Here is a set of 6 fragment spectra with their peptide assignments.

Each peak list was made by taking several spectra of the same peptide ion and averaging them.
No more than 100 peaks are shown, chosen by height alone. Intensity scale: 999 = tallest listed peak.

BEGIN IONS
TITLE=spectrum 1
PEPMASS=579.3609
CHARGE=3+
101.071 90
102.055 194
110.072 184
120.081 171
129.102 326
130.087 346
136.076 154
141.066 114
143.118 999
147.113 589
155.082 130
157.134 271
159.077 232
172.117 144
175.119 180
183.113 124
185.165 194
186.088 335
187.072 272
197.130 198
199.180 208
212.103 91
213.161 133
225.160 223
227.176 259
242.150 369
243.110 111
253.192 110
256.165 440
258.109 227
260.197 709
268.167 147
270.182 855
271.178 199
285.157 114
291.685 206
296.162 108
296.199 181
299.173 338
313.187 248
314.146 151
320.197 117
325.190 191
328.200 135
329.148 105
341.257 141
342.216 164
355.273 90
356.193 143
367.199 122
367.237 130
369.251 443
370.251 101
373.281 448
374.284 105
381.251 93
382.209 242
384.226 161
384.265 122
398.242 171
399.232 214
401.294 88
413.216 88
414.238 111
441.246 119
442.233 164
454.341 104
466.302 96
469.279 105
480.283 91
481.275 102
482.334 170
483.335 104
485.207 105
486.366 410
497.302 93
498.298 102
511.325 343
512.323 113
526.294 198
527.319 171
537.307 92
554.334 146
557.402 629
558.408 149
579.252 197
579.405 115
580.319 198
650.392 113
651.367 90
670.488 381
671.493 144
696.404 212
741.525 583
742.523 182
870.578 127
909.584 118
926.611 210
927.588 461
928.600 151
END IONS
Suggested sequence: VAVLGAAGGIGQ[Deamidated]ALALLLK
Match confidence: firm
Fragment ions: 129.102 = y1-18, 130.087 = y1-17, 143.118 = a2, 147.113 = y1, 186.088 = internal AGG, 242.150 = internal LGA, 256.165 = internal ALA, 258.109 = internal GQ[Deamidated]A, 260.197 = y2, 270.182 = b3, 285.157 = internal GGIG, 299.173 = internal AGGI, 313.187 = internal LGAA, 355.273 = y3-18, 369.251 = internal ALAL, 370.251 = internal ALAL+i, 373.281 = y3, 374.284 = y3+i, 483.335 = a6, 486.366 = y4, 511.325 = b6, 512.323 = b6+i, 557.402 = y5, 558.408 = y5+i, 670.488 = y6, 671.493 = y6+i, 696.404 = b9, 741.525 = y7, 742.523 = y7+i, 927.588 = y9, 928.600 = y9+i

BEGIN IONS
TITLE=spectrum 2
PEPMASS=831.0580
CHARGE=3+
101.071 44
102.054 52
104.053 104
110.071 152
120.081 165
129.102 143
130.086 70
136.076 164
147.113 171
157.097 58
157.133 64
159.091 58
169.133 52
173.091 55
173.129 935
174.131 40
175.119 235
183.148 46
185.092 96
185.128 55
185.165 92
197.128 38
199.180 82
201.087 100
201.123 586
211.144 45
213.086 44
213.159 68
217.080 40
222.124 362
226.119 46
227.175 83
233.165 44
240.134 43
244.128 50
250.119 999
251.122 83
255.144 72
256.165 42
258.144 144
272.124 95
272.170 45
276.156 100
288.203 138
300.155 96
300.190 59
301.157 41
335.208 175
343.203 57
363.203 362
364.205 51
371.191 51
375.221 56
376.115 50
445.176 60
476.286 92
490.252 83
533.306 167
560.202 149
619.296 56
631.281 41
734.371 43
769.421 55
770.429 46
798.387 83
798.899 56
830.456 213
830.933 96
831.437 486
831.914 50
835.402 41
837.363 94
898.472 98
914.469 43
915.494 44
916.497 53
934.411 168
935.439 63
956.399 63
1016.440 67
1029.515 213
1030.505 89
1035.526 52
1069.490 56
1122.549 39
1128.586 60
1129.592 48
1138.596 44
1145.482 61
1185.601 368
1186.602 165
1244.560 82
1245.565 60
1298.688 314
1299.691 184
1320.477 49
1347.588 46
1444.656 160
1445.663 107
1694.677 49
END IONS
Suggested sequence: SIVEAALLDTMYDLPSMEDVEK + a sodium ion in place of a proton (+21.982 Da) (site open)
Match confidence: firm
Fragment ions: 102.054 = imm(E), 104.053 = imm(M), 129.102 = y1-18, 130.086 = y1-17, 136.076 = imm(Y), 147.113 = y1, 173.129 = a2, 174.131 = a2+i, 201.123 = b2, 256.165 = internal AAL, 258.144 = y2-18, 272.124 = internal EAA, 276.156 = y2, 300.155 = internal VEA, 300.190 = b3, 301.157 = internal VEA+i, 371.191 = internal VEAA, 375.221 = y3, 376.115 = internal MED, 445.176 = internal PSME, 490.252 = y4, 560.202 = internal PSMED, 619.296 = y5, 837.363 = y7, 934.411 = y8, 1029.515 = y9-18, 1030.505 = y9-17, 1347.588 = y11, 1444.656 = b13, 1445.663 = b13+i, 1694.677 = y14

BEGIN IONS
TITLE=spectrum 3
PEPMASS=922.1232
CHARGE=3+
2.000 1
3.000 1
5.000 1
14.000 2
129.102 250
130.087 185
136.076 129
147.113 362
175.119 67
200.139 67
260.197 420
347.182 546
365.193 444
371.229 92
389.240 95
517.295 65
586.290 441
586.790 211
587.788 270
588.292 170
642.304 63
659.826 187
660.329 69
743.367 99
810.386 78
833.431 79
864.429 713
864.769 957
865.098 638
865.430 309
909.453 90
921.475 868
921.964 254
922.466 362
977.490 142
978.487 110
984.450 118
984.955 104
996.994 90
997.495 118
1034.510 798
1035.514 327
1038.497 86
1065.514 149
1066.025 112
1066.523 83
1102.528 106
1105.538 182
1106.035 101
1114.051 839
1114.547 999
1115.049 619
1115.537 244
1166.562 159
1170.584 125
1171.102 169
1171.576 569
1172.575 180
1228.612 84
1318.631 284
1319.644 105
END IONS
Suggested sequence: KHNLPHNSLNF[Nitro]VFHGGSGSTAQEIK
Match confidence: good
Fragment ions: 129.102 = y1-18, 130.087 = y1-17, 147.113 = y1, 260.197 = y2, 365.193 = internal HNL, 371.229 = y3-18, 389.240 = y3, 517.295 = y4, 586.290 = y12(2+), 586.790 = y12(2+)+i, 659.826 = y13(2+), 660.329 = y13(2+)+i, 833.431 = y8, 977.490 = y10, 978.487 = y10+i, 1034.510 = y11, 1035.514 = y11+i, 1038.497 = b19(2+), 1171.576 = y12, 1172.575 = y12+i, 1318.631 = y13, 1319.644 = y13+i

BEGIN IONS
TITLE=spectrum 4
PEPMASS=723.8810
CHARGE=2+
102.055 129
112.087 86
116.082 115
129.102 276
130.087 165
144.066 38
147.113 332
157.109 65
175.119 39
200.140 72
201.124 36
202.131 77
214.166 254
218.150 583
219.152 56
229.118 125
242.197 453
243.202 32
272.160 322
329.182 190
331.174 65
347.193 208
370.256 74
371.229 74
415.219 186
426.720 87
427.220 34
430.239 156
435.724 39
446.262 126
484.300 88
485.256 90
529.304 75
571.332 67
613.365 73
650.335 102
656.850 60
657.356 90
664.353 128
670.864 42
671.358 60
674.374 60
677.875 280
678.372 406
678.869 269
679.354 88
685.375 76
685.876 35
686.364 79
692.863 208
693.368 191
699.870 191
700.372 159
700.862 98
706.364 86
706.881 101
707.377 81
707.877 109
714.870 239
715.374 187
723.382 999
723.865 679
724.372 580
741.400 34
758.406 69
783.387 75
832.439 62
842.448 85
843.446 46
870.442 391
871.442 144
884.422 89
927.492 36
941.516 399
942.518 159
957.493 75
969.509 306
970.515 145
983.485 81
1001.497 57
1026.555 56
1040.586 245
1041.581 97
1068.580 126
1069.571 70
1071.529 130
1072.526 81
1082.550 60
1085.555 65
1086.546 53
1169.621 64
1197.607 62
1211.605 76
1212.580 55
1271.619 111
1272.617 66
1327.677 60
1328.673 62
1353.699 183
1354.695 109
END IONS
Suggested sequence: RIQNAGTEVV[Dioxidation]EAK
Match confidence: firm
Fragment ions: 102.055 = imm(E), 112.087 = imm(R-17), 129.102 = y1-18, 130.087 = y1-17, 147.113 = y1, 200.140 = y2-18, 201.124 = y2-17, 218.150 = y2, 219.152 = y2+i, 242.197 = a2, 243.202 = a2+i, 329.182 = y3-18, 347.193 = y3, 370.256 = a3, 426.720 = b8-18(2+), 427.220 = b8-18(2+)+i, 435.724 = b8(2+), 485.256 = b9(2+), 706.364 = y6, 707.377 = y6+i, 714.870 = precursor-18(2+), 715.374 = precursor-18(2+)+i, 741.400 = b7, 842.448 = a8, 843.446 = a8+i, 870.442 = b8, 871.442 = b8+i, 941.516 = a9, 942.518 = a9+i, 969.509 = b9, 970.515 = b9+i, 1082.550 = b10-18, 1211.605 = b11-18, 1212.580 = b11-17

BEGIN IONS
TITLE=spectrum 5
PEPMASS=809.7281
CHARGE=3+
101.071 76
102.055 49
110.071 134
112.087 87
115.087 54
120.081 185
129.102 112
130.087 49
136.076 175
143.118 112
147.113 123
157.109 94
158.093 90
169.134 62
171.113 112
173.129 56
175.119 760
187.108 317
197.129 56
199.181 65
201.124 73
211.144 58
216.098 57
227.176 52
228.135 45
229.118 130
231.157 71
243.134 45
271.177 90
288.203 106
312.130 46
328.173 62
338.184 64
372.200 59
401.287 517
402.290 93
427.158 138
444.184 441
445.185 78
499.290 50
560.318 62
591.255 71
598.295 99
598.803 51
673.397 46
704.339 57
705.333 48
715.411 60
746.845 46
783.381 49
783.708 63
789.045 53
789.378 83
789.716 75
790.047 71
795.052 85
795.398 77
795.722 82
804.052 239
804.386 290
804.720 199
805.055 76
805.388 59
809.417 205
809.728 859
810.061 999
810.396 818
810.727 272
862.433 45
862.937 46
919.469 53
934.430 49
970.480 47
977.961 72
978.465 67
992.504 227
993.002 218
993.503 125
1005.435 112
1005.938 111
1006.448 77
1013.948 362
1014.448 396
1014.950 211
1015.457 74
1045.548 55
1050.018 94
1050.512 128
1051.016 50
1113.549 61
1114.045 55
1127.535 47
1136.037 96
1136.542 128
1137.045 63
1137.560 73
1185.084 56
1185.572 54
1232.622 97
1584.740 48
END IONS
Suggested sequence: RGDDFITLNAEQAMQGAADILR with a sodium ion in place of a proton (+21.982 Da) (unlocalised)
Match confidence: good
Fragment ions: 101.071 = imm(Q), 102.055 = imm(E), 112.087 = imm(R-17), 120.081 = imm(F), 157.109 = y1-18, 158.093 = y1-17, 175.119 = y1, 199.181 = internal IL-28, 227.176 = internal IL, 228.135 = internal LN, 271.177 = y2-17, 288.203 = y2, 312.130 = b3-17, 401.287 = y3, 402.290 = y3+i, 427.158 = b4-17, 444.184 = b4, 445.185 = b4+i, 591.255 = b5, 598.295 = y11(2+), 598.803 = y11(2+)+i, 704.339 = b6, 705.333 = b6+i, 746.845 = y14-17(2+), 804.052 = precursor-17(3+), 804.386 = precursor-17(3+)+i, 804.720 = precursor-17(3+)+2i, 805.055 = precursor-17(3+)+3i, 809.728 = precursor(3+), 810.061 = precursor(3+)+i, 810.396 = precursor(3+)+2i, 810.727 = precursor(3+)+3i, 862.433 = y16(2+), 862.937 = y16(2+)+i, 992.504 = y18(2+), 993.002 = y18(2+)+i, 993.503 = y18(2+)+2i, 1005.435 = b19-17(2+), 1005.938 = b19-17(2+)+i, 1006.448 = b19-17(2+)+2i, 1013.948 = b19(2+), 1014.448 = b19(2+)+i, 1014.950 = b19(2+)+2i, 1015.457 = b19(2+)+3i, 1050.018 = y19(2+), 1050.512 = y19(2+)+i, 1051.016 = y19(2+)+2i, 1136.037 = y21(2+), 1136.542 = y21(2+)+i, 1137.045 = y21(2+)+2i, 1137.560 = y21(2+)+3i

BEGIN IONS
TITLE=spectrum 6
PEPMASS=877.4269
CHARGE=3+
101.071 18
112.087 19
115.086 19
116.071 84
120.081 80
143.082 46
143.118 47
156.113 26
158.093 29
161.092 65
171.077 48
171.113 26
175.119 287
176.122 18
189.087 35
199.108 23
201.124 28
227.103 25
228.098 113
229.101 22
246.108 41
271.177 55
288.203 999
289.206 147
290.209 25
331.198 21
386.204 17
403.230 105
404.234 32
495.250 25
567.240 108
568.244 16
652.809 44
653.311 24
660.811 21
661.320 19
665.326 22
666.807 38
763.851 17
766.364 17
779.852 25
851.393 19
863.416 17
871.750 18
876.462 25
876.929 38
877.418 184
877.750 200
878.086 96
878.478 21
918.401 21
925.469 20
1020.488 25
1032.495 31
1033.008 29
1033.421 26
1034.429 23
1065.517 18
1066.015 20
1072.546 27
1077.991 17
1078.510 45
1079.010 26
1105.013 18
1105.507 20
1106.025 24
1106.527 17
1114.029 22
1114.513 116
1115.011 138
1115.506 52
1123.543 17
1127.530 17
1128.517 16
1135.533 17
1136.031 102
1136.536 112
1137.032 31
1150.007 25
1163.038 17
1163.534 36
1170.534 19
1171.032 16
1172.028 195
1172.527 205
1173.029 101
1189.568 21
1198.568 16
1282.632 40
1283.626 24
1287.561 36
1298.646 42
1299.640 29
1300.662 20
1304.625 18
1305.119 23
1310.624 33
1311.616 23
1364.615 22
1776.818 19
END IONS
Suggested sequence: STGIADTVLFGPE[Carboxy]PEFFLFDDIR
Match confidence: good
Fragment ions: 112.087 = imm(R-17), 120.081 = imm(F), 143.118 = internal GI-28, 158.093 = y1-17, 161.092 = a2, 171.077 = b2-18, 171.113 = internal GI, 175.119 = y1, 176.122 = y1+i, 189.087 = b2, 199.108 = internal PE-28, 201.124 = internal TV, 227.103 = internal PE, 228.098 = b3-18, 229.101 = b3-18+i, 246.108 = b3, 271.177 = y2-17, 288.203 = y2, 289.206 = y2+i, 290.209 = y2+2i, 386.204 = y3-17, 403.230 = y3, 404.234 = y3+i, 665.326 = y5, 871.750 = precursor-17(3+), 877.418 = precursor(3+), 877.750 = precursor(3+)+i, 878.086 = precursor(3+)+2i, 1072.546 = y8, 1127.530 = y19-18(2+), 1298.646 = y10, 1299.640 = y10+i, 1300.662 = y10+2i

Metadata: Derived from Escherichia coli. Fragmented using HCD.